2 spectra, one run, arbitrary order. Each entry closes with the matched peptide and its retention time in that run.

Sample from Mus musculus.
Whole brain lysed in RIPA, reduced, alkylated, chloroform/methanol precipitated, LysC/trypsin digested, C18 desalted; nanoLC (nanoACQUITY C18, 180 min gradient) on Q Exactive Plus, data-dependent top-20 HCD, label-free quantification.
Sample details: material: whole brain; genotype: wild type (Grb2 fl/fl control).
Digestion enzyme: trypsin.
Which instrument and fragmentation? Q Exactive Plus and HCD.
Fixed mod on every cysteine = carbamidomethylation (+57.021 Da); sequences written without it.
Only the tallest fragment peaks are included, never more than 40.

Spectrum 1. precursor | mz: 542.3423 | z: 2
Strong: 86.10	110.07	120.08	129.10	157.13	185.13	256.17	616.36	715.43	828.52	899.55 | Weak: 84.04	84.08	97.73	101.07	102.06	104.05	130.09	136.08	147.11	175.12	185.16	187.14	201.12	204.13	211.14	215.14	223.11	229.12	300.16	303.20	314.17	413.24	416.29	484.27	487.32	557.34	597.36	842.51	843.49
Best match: ALAIVEALVGK
Assignment confidence: confident
Peak labels: imm E-H2O at 84.04; imm K-NH3 at 84.08; imm L/I at 86.10; imm E at 102.06; y1-H2O at 129.10; y1-NH3 at 130.09; y1 at 147.11; a2 at 157.13; b2 at 185.13; int. VE-CO at 201.12; y2 at 204.13; int. VE at 229.12; b3 at 256.17; int. VEA at 300.16; y3 at 303.20; int. EAL at 314.17; int. AIVE at 413.24; y4 at 416.29; y5 at 487.32; b6 at 597.36; y6 at 616.36; y7 at 715.43; y8 at 828.52; y9 at 899.55
RT (min): 136.2

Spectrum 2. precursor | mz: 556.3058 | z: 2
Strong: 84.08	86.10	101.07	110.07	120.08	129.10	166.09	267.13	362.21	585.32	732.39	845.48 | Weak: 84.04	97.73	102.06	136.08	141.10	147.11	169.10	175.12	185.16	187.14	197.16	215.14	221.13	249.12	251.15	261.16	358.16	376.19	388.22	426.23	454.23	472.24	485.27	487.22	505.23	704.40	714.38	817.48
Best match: KVEDLFLTF
Assignment confidence: confident
Peak labels: imm E-H2O at 84.04; imm K-NH3 at 84.08; imm L/I at 86.10; imm E at 102.06; imm F at 120.08; y1 at 166.09; int. LT-CO at 187.14; int. LT at 215.14; y2-H2O at 249.12; int. LF at 261.16; y2 at 267.13; int. EDL at 358.16; y3-H2O at 362.21; int. DLF at 376.19; b4-H2O at 454.23; b4 at 472.24; int. EDLF at 505.23; b5 at 585.32; a6 at 704.40; b6-H2O at 714.38; b6 at 732.39; a7 at 817.48; b7 at 845.48
RT (min): 142.2